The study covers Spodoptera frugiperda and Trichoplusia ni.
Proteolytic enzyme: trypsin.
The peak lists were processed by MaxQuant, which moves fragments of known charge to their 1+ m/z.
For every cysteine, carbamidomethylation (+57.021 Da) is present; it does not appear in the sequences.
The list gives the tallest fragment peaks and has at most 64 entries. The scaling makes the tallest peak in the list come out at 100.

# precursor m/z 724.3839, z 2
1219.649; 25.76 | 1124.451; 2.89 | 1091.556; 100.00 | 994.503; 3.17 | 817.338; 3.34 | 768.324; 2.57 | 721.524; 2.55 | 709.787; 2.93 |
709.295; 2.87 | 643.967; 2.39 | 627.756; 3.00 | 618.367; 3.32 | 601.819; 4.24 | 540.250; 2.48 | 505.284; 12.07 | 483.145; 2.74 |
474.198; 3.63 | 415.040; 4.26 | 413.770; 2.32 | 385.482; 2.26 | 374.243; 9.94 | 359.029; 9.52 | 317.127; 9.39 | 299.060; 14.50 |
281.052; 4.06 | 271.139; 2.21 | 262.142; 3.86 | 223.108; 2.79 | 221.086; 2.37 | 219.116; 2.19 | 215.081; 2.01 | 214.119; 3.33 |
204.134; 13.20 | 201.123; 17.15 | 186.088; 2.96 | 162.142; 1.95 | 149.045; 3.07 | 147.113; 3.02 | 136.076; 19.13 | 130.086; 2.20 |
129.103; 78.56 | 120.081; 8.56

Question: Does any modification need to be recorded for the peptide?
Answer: Negative.

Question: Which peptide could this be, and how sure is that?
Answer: DIKPDNFLMGLGK
P(correct): 99%

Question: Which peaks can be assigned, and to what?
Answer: {"F immonium": 120.08, "y1-H2O": 129.10, "y1-NH3": 130.09, "y1": 147.11, "a2": 201.12, "y2": 204.13, "y4": 374.24, "internal-PDNF": 474.20, "y5": 505.28, "y11-NH3 2+": 601.82, "y6": 618.37, "y9": 994.50, "y10": 1091.56, "y11": 1219.65}